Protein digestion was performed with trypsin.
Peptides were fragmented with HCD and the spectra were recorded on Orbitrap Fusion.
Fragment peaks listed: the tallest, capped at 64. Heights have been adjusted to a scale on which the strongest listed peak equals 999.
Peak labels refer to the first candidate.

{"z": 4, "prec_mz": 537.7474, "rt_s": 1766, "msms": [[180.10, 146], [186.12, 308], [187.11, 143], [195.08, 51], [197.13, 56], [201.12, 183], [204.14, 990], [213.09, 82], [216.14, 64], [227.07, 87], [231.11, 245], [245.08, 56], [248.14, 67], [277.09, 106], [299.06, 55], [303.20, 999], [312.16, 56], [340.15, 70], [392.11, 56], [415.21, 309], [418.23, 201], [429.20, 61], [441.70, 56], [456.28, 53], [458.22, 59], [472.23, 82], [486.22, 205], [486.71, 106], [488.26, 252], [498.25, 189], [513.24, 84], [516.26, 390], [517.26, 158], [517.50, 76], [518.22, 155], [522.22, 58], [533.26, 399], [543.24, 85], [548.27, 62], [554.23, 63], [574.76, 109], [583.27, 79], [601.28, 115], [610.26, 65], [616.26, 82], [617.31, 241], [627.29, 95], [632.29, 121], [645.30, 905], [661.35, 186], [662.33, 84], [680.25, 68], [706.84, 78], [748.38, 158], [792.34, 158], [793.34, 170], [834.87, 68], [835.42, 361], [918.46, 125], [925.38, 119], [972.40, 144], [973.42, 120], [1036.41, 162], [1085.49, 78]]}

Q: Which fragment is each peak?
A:
* 204.14 = y2 +GK
* 303.20 = y3 +V
* 418.23 = y4 +D
* 533.26 = y5 +D
* 661.35 = y6 +K
* 748.38 = y7 +S
* 835.42 = y8 +S
* 548.27 = y10++ +LM(+15.99)
* 662.33 = b5
* 186.12 = y2-H2O
* 187.11 = y2-NH3
* 918.46 = y9-CH4SO
* 415.21 = b3-NH3
* 516.26 = b4-NH3
* 645.30 = b5-NH3
* 792.34 = b6-NH3
* 1036.41 = b8-NH3
* 518.22 = b8-H2O++
* 574.76 = b9-H2O++
* 248.14 = a2
* 216.14 = internal SK
* 227.07 = internal ED-H2O
* 245.08 = internal ED
* 277.09 = internal EM(+15.99)
* 392.11 = internal M(+15.99)ED
* 458.22 = internal KDDV

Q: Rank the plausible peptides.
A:
#1 QFRTEM(+15.99)EDLM(+15.99)SSKDDVGK	very high

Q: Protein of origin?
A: Myosin-9 (MYH9, P35579), residues 1501 to 1518.

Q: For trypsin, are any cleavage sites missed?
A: Yes; the enzyme missed 2, after R3 and K13.

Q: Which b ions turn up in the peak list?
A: b5.

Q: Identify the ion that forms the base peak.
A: Peak at m/z 303.20, assigned y3: the last 3 residues (VGK), charge 1+.